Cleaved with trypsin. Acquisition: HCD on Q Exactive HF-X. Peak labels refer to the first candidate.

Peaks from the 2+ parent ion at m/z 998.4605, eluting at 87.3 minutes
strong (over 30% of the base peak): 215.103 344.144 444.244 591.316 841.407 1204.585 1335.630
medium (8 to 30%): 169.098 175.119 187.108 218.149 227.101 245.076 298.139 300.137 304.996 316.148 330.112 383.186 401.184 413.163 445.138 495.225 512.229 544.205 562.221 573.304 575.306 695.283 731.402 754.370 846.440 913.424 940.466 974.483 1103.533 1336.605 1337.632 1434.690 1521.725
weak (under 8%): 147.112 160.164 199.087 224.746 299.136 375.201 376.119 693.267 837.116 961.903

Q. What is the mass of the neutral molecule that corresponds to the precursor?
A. Using (m/z − 1.00728) × 2, the mass is 1994.906 Da.

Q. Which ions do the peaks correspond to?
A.
ion	m/z
y1 +K	147.112
y2 +A	218.149
y4 +PE	444.244
y5 +F	591.316
y6 +Y	754.370
y7 +S	841.407
y8 +V	940.466
y9 +Y	1103.533
y10 +T	1204.585
y11 +M	1335.630
y12 +V	1434.690
y13 +S	1521.725
b2 +VD	215.103
b3 +E	344.144
b5 +MS	562.221
y5-H2O	573.304
b5-H2O	544.205
a2	187.108
a3	316.148
PE internal	227.101
DE internal	245.076
PEA internal	298.139
DEM internal	376.119
VMTY internal	495.225

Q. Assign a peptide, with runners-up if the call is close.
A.
1. VDEMSVMTYVSYFPEAK (prob. 99%)